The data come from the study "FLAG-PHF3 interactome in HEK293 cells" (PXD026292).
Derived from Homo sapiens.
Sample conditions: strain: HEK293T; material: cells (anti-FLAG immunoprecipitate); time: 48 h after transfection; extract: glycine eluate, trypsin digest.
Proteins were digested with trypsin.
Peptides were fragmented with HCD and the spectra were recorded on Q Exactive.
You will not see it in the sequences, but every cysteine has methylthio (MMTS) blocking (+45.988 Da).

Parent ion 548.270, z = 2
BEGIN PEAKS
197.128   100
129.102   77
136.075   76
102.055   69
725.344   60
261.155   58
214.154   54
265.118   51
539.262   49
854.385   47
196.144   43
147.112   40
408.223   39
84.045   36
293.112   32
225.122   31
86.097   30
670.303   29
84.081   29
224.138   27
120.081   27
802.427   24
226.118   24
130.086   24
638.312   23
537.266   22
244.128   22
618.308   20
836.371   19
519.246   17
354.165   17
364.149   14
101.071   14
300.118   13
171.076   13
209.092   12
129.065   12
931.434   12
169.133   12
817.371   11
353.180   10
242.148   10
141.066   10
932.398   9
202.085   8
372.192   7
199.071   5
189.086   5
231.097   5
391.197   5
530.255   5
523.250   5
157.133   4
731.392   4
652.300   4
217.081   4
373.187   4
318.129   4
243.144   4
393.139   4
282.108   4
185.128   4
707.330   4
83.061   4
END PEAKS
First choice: QLESTEFNK 99%
Molecular formula: C47H74N12O18
Calculated mass: 1094.5244 Da
Protein's organism: Homo sapiens
Precursor neutral mass: 1094.525 Da
Residues whose order the peaks leave open: Q1-L2
Peak identities:
* 84.05 = imm. E-H2O
* 84.08 = imm. K-NH3
* 86.10 = imm. L/I
* 101.07 = a1
* 102.06 = imm. E
* 120.08 = imm. F
* 129.10 = y1-H2O
* 130.09 = y1-NH3
* 147.11 = y1
* 171.08 = internal ST-H2O
* 189.09 = internal ST
* 199.07 = internal ES-H2O
* 214.15 = a2
* 217.08 = internal ES
* 224.14 = b2-H2O
* 225.12 = b2-NH3
* 231.10 = internal TE
* 242.15 = b2
* 243.14 = y2-H2O
* 244.13 = y2-NH3
* 261.16 = y2
* 300.12 = internal EST-H2O
* 318.13 = internal EST
* 353.18 = b3-H2O
* 354.17 = b3-NH3
* 391.20 = y3-NH3
* 408.22 = y3
* 537.27 = y4
* 539.26 = parent-H2O^2+
* 638.31 = y5
* 670.30 = b6-H2O
* 707.33 = y6-H2O
* 725.34 = y6
* 817.37 = b7-H2O
* 836.37 = y7-H2O
* 854.39 = y7
* 932.40 = b8-NH3